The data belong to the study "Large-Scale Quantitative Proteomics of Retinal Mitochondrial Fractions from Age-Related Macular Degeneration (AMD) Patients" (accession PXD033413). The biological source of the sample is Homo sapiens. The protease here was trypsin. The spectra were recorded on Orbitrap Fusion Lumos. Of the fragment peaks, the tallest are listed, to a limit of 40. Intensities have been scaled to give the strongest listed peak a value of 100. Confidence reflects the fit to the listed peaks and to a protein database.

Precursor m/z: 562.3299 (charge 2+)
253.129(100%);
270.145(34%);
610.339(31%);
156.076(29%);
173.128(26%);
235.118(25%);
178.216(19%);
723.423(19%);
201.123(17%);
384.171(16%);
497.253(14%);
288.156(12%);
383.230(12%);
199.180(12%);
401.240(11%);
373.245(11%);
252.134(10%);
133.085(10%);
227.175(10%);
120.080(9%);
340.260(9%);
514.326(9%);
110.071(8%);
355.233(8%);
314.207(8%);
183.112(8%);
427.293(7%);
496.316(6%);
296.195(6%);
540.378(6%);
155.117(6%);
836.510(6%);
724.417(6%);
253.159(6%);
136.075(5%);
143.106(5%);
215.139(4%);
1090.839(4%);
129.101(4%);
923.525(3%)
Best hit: TVIIKGFMSK - fairly high, 90%
PTMs: none
Monoisotopic mass: 1122.6471 Da
Intensity explained: 16%
Bonds covered: 3 of 9
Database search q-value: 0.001
Organism: Homo sapiens
Residues whose order the peaks leave open: T1-V2, K5-K10
Labelled peaks:
* 120.08 = imm(F)
* 129.10 = y1-H2O
* 173.13 = a2
* 183.11 = b2-H2O
* 201.12 = b2
* 296.20 = b3-H2O
* 314.21 = b3
* 427.29 = b4
* 923.53 = y8